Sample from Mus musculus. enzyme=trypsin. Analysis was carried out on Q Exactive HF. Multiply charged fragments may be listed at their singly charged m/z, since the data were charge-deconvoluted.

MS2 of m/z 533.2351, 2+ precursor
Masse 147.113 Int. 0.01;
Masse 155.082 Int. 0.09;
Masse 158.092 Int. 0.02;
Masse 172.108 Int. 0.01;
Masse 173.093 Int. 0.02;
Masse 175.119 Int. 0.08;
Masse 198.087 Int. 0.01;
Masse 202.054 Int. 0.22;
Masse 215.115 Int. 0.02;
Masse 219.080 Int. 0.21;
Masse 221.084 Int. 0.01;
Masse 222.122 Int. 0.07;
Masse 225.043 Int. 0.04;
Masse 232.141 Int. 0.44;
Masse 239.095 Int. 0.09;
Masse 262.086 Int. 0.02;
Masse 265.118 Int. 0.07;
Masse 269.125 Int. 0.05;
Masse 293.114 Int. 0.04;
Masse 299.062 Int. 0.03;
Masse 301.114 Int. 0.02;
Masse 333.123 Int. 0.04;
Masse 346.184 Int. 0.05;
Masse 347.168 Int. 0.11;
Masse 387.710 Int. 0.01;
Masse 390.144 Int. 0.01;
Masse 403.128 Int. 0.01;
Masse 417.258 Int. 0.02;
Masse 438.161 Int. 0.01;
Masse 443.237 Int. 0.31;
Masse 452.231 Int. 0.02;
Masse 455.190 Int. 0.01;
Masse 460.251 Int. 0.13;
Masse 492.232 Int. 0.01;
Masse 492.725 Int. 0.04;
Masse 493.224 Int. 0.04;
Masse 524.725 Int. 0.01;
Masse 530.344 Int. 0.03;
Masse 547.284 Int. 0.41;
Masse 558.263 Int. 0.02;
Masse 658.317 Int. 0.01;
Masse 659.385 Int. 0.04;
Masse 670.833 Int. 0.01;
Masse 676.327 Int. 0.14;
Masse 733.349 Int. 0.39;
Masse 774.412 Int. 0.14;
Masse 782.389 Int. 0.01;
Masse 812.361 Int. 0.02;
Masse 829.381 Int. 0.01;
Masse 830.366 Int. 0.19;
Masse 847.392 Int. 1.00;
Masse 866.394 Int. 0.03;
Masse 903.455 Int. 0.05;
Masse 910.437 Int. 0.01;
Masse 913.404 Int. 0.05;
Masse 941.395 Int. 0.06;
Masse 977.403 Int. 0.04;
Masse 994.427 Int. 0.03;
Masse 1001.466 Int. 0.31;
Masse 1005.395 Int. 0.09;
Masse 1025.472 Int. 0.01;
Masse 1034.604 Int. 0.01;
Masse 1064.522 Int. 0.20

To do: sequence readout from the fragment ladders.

Precursor m/z = 533.2351, charge = 2+, neutral mass = 1064.456 Da.

Series: y; read from: C-terminus; start: water plus a proton (19.018):
y1 175.119: +156.101 = R
y2 232.141: +57.022 = G
y3 347.168: +115.027 = D
y4 460.251: +113.083 = L/I
y5 547.284: +87.033 = S
y6 676.327: +129.043 = E
y7 733.349: +57.022 = G
y8 847.392: +114.043 = N
y9 994.427: +147.035 = M(+15.99)
Going from the last y ion to the whole peptide (MH+): 71.04 = A

b ladder (N-terminus first), start = proton (1.007):
b2 219.080: +218.073 = maybe A + M(+15.99), or M + S; order not shown
b3 333.123: +114.043 = N
b4 390.144: +57.021 = G

Matched to AM(+15.99)NGESLDGR, 1064.456 Da calc. The ladders do not distinguish L from I.

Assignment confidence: 99%
Explained peaks: 155.082 -> b2-CH4SO, 158.092 -> y1-NH3, 175.119 -> y1, 215.115 -> y2-NH3, 219.080 -> b2, 232.141 -> y2, 262.086 -> int(M(+15.99)N), 269.125 -> b3-CH4SO, 301.114 -> int(NGE), 333.123 -> b3, 347.168 -> y3, 390.144 -> b4, 455.190 -> b5-CH4SO, 460.251 -> y4, 524.725 -> prec-NH3²⁺, 547.284 -> y5, 658.317 -> y6-H2O, 676.327 -> y6, 733.349 -> y7, 829.381 -> y8-H2O, 830.366 -> y8-NH3, 847.392 -> y8, 977.403 -> y9-NH3, 994.427 -> y9